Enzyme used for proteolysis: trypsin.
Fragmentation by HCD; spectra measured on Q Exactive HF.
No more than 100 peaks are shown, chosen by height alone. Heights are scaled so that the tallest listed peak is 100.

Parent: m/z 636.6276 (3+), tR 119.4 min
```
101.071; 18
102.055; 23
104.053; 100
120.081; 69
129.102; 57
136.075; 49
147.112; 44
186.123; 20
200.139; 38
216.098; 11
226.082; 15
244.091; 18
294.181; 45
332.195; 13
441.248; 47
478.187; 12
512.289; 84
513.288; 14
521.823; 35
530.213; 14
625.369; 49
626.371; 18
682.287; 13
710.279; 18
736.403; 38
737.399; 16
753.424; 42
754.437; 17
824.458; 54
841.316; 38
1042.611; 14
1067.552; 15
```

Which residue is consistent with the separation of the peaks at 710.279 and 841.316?
The observed gap, 131.037, agrees with the residue mass of methionine (M), 131.040.

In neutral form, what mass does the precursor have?
Using (m/z − 1.00728) × 3, the mass is 1906.861 Da.

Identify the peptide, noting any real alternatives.
1) MGDKDYMNEAQLAFFK (confidence 99%)

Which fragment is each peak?
101.071 -> imm(Q); 102.055 -> imm(E); 104.053 -> imm(M); 120.081 -> imm(F); 129.102 -> y1-H2O; 136.075 -> imm(Y); 147.112 -> y1; 216.098 -> internal NE-CO; 226.082 -> internal NE-H2O; 244.091 -> internal NE; 294.181 -> y2; 332.195 -> internal LAF; 441.248 -> y3; 478.187 -> b8 2+; 512.289 -> y4; 513.288 -> y4 M+1; 625.369 -> y5; 626.371 -> y5 M+1; 682.287 -> a6; 710.279 -> b6; 736.403 -> y6-NH3; 753.424 -> y6; 824.458 -> y7; 841.316 -> b7; 1067.552 -> y9